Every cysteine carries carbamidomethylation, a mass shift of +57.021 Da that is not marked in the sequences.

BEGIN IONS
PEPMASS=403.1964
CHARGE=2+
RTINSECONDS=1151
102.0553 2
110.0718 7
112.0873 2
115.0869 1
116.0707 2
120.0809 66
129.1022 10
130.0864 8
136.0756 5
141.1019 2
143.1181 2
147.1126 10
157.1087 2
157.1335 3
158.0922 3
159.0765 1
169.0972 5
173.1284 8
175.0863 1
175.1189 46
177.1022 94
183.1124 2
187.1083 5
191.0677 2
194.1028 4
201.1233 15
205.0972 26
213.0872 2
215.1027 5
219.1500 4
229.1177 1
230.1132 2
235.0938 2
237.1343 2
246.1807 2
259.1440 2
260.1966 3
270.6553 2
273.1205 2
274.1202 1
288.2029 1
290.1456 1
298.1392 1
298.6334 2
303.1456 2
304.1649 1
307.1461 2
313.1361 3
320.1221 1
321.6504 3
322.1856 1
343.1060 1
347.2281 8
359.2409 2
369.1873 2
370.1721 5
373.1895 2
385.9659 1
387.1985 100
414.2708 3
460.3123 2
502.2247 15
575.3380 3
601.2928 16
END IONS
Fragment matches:
- 175.1189: y1
- 290.1456: y2
- 387.1985: y3
- 502.2247: y4
- 601.2928: y5
- 205.0972: b2
- 304.1649: b3
- 157.1087: y1-H2O
- 158.0922: y1-NH3
- 273.1205: y2-NH3
- 369.1873: y3-H2O
- 370.1721: y3-NH3
- 177.1022: a2
- 187.1083: internal-VD-CO
- 213.0872: internal-DP
- 215.1027: internal-VD
- 112.0873: Imm-R-NH3
- 120.0809: Imm-F
Top hit: GFVDPDR
Probability: 99%
PTMs: none | Chemical formula: C35H52N10O12 | Monoisotopic mass: 804.3766 Da | From protein: Transferrin receptor protein 1 (tfr1a, A0A1S3QWQ7)

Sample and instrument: Source organism: Salmo salar. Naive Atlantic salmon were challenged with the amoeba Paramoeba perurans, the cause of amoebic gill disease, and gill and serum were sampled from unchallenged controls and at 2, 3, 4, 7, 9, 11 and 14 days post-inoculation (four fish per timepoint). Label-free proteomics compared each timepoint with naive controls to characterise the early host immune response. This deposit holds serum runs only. Recorded for this sample: material: blood serum. Protease for the digest: trypsin. Precursors were fragmented using HCD; instrument: Q Exactive.